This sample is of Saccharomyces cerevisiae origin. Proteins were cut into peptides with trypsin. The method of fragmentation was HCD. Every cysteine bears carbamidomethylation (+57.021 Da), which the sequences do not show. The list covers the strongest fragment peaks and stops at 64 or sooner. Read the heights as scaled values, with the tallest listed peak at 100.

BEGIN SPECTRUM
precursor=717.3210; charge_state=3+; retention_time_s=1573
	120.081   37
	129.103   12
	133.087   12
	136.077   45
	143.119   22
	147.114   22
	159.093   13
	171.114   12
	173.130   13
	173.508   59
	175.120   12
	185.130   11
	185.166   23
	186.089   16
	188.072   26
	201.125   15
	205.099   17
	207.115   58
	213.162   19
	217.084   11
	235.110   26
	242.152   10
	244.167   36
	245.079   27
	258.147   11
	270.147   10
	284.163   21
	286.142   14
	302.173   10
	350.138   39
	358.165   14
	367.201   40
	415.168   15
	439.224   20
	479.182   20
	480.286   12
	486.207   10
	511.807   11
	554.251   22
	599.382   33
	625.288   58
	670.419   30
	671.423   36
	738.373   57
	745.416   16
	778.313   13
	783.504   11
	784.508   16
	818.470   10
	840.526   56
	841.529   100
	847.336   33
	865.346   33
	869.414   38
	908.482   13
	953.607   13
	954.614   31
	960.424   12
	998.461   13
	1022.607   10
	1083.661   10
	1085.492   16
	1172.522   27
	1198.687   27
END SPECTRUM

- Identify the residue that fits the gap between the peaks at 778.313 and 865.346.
  The gap is 87.033, which matches serine (S), residue mass 87.032.

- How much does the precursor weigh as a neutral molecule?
  It is 2148.941 Da, since (m/z − 1.00728) × 3 gives that value.

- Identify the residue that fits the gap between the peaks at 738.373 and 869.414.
  Measured gap 131.041 versus residue mass 131.040: a match to methionine (M).

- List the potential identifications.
  APMADYESISSEMIADYEK
Match confidence: near certain
Next best: n/a

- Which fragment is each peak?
  y1-H2O	129.103
Y immonium	136.077
y1	147.114
y2-H2O	258.147
int ADY	350.138
int PMAD	415.168
y3	439.224
int ADYE	479.182
b5	486.207
y4	554.251
y5	625.288
y6	738.373
b7	778.313
b8-H2O	847.336
b8	865.346
y7	869.414
b9-H2O	960.424
y8	998.461
y9	1085.492
y10	1172.522

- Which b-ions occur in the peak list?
  b5, b7 and b8.

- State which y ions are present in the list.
  y1, y3, y4, y5, y6, y7, y8, y9 and y10.